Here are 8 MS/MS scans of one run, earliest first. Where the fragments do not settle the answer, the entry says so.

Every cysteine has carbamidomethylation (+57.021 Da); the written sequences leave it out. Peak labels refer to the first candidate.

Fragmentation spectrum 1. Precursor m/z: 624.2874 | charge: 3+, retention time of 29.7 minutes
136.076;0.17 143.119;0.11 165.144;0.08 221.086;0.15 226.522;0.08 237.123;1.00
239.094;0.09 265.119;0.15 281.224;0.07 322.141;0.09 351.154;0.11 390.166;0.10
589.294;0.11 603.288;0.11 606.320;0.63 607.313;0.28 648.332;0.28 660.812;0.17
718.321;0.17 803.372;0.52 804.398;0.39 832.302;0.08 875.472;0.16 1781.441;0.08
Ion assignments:
648.332	y5
603.288	y11^2+
660.812	y12^2+ +D
718.321	y13^2+ +D
803.372	y15^2+ +GL
265.119	b2 +TY
322.141	b3 +G
237.123	a2
136.076	imm(Y)
Suggested sequence: TYGLDDESNAGVSEERK isolated at M+1
Certainty: 0.90

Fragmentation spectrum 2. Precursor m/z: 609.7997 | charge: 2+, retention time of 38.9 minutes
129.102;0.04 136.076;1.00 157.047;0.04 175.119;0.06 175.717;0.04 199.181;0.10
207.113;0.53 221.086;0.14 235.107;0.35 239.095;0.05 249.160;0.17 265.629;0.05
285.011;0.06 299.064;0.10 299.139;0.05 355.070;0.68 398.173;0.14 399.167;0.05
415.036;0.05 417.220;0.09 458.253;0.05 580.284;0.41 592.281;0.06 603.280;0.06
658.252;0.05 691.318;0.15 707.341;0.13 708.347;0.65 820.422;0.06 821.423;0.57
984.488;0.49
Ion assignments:
175.119	y1 +R
417.220	y3 +QN
580.284	y4 +Y
708.347	y5 +Q
821.423	y6 +L
984.488	y7 +Y
235.107	b2 +AY
398.173	b3 +Y
691.318	y5-NH3
207.113	a2
136.076	imm(Y)
Suggested sequence: AYYLQYQNR
Certainty: 0.99

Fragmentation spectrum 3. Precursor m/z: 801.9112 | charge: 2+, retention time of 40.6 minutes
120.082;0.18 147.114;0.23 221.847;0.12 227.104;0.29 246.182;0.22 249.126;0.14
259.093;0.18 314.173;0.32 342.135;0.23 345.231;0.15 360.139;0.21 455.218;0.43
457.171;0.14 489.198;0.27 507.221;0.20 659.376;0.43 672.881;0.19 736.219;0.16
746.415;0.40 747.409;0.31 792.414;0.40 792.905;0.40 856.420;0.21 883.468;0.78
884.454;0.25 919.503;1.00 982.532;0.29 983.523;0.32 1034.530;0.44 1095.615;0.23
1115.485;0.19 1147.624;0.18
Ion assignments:
147.114	y1 +K
246.182	y2 +V
659.376	y6
746.415	y7 +S
883.468	y8 +H
982.532	y9 +V
1095.615	y10 +L
259.093	b2 +EE
360.139	b3 +T
856.420	b7
342.135	b3-H2O
489.198	b4-H2O
792.414	p-H2O^2+
792.905	p-NH3^2+
249.126	int(TF)
120.082	imm(F)
Suggested sequence: EETFLVHSPNTTVK isolated at M+1
Certainty: 0.99

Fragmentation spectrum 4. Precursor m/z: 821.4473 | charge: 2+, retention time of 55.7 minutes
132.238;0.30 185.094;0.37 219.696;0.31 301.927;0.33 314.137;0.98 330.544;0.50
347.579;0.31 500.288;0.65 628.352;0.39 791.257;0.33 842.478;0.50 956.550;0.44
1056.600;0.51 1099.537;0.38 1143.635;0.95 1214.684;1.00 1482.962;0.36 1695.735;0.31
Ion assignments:
500.288	y4
628.352	y5 +Q
842.478	y7 +TI
1056.600	y9 +TL
1143.635	y10 +S
1214.684	y11 +A
185.094	b2 +SP
314.137	b3 +E
Suggested sequence: SPEIASTLTIQPVER isolated at M+1
Certainty: 0.99

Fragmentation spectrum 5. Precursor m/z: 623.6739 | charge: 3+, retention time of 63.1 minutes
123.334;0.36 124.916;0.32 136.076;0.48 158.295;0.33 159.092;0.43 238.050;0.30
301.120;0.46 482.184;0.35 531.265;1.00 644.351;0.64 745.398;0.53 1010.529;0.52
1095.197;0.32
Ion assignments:
531.265	y5
644.351	y6 +I
745.398	y7 +T
1010.529	b9
136.076	imm(Y)
Suggested sequence: YIHPTLVDAITIANGNR isolated at M+1
Certainty: 0.90

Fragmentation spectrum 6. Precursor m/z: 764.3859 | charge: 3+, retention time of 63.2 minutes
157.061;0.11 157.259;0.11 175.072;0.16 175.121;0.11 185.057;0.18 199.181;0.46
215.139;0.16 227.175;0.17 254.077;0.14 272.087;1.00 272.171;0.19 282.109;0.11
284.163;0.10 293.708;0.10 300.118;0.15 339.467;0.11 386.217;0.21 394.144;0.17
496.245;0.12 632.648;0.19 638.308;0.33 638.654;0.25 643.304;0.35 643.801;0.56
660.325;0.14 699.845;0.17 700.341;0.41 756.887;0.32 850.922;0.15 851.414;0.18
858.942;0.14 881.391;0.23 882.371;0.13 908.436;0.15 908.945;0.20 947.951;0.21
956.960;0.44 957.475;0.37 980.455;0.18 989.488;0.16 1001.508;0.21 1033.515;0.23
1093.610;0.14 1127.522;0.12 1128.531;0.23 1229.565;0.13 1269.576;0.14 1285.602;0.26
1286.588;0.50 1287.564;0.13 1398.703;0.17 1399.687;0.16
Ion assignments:
175.121	y1 +R
1093.610	y10
989.488	y18^2+
227.175	b2 +II
1285.602	b12
643.304	b12^2+
1398.703	b13 +I
699.845	b13^2+
850.922	y16-NH3^2+
199.181	a2
Suggested sequence: IISPM[+31.9898]GMEGLHSIGNSLAYLR
Certainty: 0.15
Lower-ranked matches: IISPMGM[+31.9898]EGLHSIGNSLAYLR - 0.15
Positional isomers that this scan does not fully resolve.

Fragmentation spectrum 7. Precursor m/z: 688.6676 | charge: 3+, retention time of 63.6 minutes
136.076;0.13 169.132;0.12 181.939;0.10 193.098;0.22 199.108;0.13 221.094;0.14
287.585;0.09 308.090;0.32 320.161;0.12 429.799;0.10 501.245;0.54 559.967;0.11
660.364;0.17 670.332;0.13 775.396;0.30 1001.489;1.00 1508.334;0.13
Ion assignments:
660.364	y6
775.396	y7 +D
1001.489	y9 +PE
501.245	y9^2+
221.094	b2 +GY
320.161	b3 +V
193.098	a2
136.076	imm(Y)
Suggested sequence: GYVESFPSPVPEDTEAALR
Certainty: 0.90

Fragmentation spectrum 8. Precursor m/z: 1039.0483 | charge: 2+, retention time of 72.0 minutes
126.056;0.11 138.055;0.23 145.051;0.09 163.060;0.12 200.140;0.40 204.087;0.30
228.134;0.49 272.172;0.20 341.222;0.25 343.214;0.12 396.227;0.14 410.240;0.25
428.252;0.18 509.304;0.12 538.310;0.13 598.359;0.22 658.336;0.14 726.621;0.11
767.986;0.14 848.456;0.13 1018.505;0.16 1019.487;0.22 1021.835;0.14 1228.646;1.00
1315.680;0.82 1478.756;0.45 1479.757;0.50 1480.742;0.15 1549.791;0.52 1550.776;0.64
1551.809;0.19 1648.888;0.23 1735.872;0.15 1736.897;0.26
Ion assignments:
272.172	y2 +PR
343.214	y3 +A
1018.505	y9
1228.646	y11 +PL
1315.680	y12 +S
658.336	y12^2+
1478.756	y13 +Y
1549.791	y14 +A
1735.872	y16 +SV
228.134	b2 +NI
341.222	b3 +L
428.252	b4 +S
598.359	b6 +VA
848.456	b8 +YS
410.240	b4-H2O
509.304	b5-H2O
200.140	a2
1479.757	y13 M+1
Suggested sequence: NILSVAYSPLGNNIYNAPR isolated at M+1
Certainty: 0.99

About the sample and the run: Species in the dataset: Lathyrus oleraceus and Aspergillus oryzae RIB40. Recorded for this sample: material: aqueous extract of colonized pea; time: 7 days; medium: whole yellow pea (solid-state fermentation). Digestion: trypsin. Mass spectrometer: Orbitrap Exploris 480.